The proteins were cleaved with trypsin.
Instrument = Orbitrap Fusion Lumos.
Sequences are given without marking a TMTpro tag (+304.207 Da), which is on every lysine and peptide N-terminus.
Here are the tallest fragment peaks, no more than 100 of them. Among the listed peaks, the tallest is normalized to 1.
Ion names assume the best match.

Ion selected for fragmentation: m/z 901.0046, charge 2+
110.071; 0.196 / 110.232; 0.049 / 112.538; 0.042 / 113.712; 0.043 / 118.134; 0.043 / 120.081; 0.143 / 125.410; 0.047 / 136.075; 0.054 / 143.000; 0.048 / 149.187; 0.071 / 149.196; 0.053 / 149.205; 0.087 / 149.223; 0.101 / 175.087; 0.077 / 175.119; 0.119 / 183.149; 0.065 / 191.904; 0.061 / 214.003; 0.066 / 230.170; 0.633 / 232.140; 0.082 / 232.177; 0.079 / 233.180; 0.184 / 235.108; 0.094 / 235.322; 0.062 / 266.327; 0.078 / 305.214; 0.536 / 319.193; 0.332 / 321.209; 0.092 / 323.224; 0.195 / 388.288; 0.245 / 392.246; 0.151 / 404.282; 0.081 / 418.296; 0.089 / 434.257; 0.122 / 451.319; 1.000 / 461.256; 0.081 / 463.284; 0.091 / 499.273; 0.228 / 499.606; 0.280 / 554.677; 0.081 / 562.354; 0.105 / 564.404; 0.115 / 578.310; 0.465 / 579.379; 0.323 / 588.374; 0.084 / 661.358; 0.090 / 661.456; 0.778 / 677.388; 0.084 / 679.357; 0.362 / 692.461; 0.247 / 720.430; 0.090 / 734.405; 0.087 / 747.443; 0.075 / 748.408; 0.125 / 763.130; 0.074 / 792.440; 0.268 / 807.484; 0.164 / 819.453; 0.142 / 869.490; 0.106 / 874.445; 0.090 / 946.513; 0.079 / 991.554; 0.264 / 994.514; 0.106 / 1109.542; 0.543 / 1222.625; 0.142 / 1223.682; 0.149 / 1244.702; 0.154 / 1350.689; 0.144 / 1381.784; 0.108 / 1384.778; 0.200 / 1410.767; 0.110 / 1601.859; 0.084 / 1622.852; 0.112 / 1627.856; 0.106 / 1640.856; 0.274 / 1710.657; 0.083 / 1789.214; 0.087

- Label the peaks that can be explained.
  y1 at 451.32; y2 at 579.38; y3 at 692.46; y4 at 807.48; b1 at 392.25; b2 at 463.28; b3 at 578.31; b4 at 679.36; b5 at 792.44; b6 at 994.51; b7 at 1109.54; b8 at 1222.63; b9 at 1350.69; y2-NH3 at 562.35; y5-H2O at 991.55; whole tag at 305.21

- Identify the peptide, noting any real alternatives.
  1) SADTLW[Oxidation]DIQK (0.90)

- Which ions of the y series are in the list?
  y1, y2, y3 and y4.